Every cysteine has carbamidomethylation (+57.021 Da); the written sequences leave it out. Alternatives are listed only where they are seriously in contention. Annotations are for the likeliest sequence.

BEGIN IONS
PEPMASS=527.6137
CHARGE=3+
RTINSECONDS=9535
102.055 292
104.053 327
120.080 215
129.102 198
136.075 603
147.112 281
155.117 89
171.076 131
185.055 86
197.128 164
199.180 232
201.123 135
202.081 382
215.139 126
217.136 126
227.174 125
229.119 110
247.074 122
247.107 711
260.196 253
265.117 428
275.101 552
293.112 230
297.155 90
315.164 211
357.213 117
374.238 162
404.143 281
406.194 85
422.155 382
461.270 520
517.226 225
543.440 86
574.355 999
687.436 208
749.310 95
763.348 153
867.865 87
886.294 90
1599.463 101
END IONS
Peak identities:
* 147.112 = y(1) +K
* 260.196 = y(2) +L
* 374.238 = y(3) +N
* 461.270 = y(4) +S
* 574.355 = y(5) +L
* 687.436 = y(6) +L
* 293.112 = b(2) +EY
* 422.155 = b(3) +E
* 763.348 = b(6) +IID
* 129.102 = y(1)-H2O
* 357.213 = y(3)-NH3
* 275.101 = b(2)-H2O
* 404.143 = b(3)-H2O
* 517.226 = b(4)-H2O
* 102.055 = a(1)
* 265.117 = a(2)
* 199.180 = int II-CO
* 201.123 = int LS
* 202.081 = int SN
* 227.174 = int II
* 229.119 = int ID
* 247.074 = int DM
* 297.155 = int LSN-H2O
* 315.164 = int LSN
* 406.194 = int YEI
* 104.053 = imm M
* 136.075 = imm Y
ID: EYEIIDMLLSNLK (99%)
Mods: none | Formula: C71H117N15O23S | Monoisotopic mass: 1579.8167 Da | Precursor mass error: +1.6 ppm | Protein's organism: Brugia malayi

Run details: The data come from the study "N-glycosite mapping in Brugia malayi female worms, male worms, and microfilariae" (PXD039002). The sample under study is from Brugia malayi. Sample details: material: microfilariae; time: microfilariae; treatment: PNGase F deglycosylation in 18O water; extract: total tryptic peptides (no enrichment). The digest was prepared with trypsin. Instrument and fragmentation method: Q Exactive, HCD.